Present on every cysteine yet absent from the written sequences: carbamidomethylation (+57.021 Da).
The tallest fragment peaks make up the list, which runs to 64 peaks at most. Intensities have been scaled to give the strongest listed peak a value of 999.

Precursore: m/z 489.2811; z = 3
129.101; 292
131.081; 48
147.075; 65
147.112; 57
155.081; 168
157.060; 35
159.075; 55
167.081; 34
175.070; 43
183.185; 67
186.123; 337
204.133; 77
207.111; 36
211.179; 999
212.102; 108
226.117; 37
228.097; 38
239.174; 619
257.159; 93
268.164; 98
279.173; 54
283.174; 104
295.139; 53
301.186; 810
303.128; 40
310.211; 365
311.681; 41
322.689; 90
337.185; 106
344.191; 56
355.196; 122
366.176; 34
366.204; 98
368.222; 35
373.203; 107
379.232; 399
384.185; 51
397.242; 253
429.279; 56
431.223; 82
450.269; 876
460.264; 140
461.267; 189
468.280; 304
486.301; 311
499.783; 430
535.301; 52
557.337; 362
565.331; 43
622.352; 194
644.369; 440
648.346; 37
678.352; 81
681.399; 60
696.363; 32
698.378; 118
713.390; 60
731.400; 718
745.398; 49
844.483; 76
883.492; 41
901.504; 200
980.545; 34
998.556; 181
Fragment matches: 147.112 -> y1 +K | 204.133 -> y2 +G | 301.186 -> y3 +P | 429.279 -> y4 +K | 486.301 -> y5 +G | 557.337 -> y6 +A | 279.173 -> y6++ | 644.369 -> y7 +S | 322.689 -> y7++ | 731.400 -> y8 +S | 366.204 -> y8++ | 844.483 -> y9 +L | 901.504 -> y10 +G | 998.556 -> y11 +P | 499.783 -> y11++ | 535.301 -> y12++ +A | 239.174 -> b2 +[Delta:H(2)C(2)]-IV | 310.211 -> b3 +A | 397.242 -> b4 +S | 468.280 -> b5 +A | 565.331 -> b6 +P | 622.352 -> b7 +G | 980.545 -> b11 | 129.101 -> y1-H2O | 186.123 -> y2-H2O | 283.174 -> y3-H2O | 713.390 -> y8-H2O | 883.492 -> y10-H2O | 379.232 -> b4-H2O | 450.269 -> b5-H2O | 211.179 -> a2 | 131.081 -> int. AS-CO | 147.075 -> int. SS-CO | 155.081 -> int. PG | 157.060 -> int. SS-H2O | 159.075 -> int. AS | 175.070 -> int. SS | 226.117 -> int. APG | 257.159 -> int. AGK | 268.164 -> int. PGL | 303.128 -> int. SSAG | 344.191 -> int. SAGK | 355.196 -> int. PGLS
Best match: [Delta:H(2)C(2)]-IVASAPGLSSAGKPGK
Est. probability: 90%
Other contenders: none
Modifications: an acetaldehyde adduct on the N-terminus; Calculated monoisotopic mass: 1464.8300 Da; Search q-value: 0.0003; Precursor neutral mass: 1464.821 Da; Order taken from the database: I1-V2

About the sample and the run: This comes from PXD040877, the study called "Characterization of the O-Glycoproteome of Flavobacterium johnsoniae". Sample origin: Flavobacterium johnsoniae UW101. Experimental condition: strain: UW101; material: soluble fraction; extract: SDS-PAGE gel bands, trypsin digest. Cleaved with trypsin. The spectra were recorded on Orbitrap Fusion Lumos.